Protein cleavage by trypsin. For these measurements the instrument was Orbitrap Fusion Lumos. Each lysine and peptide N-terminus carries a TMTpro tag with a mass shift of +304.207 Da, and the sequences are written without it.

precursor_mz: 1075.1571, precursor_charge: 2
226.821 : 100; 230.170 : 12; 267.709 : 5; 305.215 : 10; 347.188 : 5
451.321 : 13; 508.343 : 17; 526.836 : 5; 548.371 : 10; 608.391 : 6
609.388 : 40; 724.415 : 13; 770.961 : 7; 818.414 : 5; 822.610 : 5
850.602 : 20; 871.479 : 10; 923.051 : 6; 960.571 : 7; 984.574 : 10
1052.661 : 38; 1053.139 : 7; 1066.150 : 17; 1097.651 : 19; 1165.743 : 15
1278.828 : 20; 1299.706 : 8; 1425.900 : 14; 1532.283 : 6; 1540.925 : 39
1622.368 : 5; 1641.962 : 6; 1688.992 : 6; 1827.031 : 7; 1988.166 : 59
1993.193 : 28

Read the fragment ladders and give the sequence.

Neutral mass 2148.300 Da (precursor m/z 1075.1571, 2+).

Take water plus a proton (19.018) as the start and read the y series from the C-terminus:
y1 451.321: +432.303 = K(+304.21)
y2 508.343: +57.022 = G
y3 609.388: +101.045 = T
y4 724.415: +115.027 = D
y5 871.479: +147.064 = F
y6 984.574: +113.095 = L/I
y7 1097.651: +113.077 = L/I
y9 1299.706: +202.055 = a gap that fits D + S (order open)
Mass difference, last y ion to MH+: 849.60 = a gap that fits K(+304.21) + L/I, after taking off the terminal +304.21 (order open)

We read the b series from the N-terminus, starting from a proton (1.007):
b2 850.602: +849.595 = a gap that fits K(+304.21) + L/I, after taking off the terminal +304.21 (order open)
b4 1052.661: +202.059 = a gap that fits A + M, or C + V, or D + S (order open)
b5 1165.743: +113.082 = L/I
b6 1278.828: +113.085 = L/I
b7 1425.900: +147.072 = F
b8 1540.925: +115.025 = D
b9 1641.962: +101.037 = T
From the final b ion to the whole peptide (MH+ minus water): 489.33 = a gap that fits G + K(+304.21) (order open)

Reading, N- to C-terminus: [gap 849.595][gap 202.059]LLFDTGK (unresolved stretches are given as masses). Any L could be I.

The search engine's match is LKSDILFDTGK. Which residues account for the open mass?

Gap 849.595 -> (tmtpro)-LK(tmtpro) (849.593)
Gap 202.059 -> SD (202.059)
Total: 2148.298 Da calculated, 2148.300 Da from the precursor.

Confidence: near certain, 99%
Peak assignments:
- 451.321: y1
- 508.343: y2
- 609.388: y3
- 724.415: y4
- 871.479: y5
- 984.574: y6
- 1097.651: y7
- 1299.706: y9
- 850.602: b2
- 1052.661: b4
- 1165.743: b5
- 1278.828: b6
- 1425.900: b7
- 1540.925: b8
- 770.961: b8²⁺
- 1641.962: b9
- 822.610: a2
- 1066.150: precursor-H2O²⁺
- 305.215: intact tag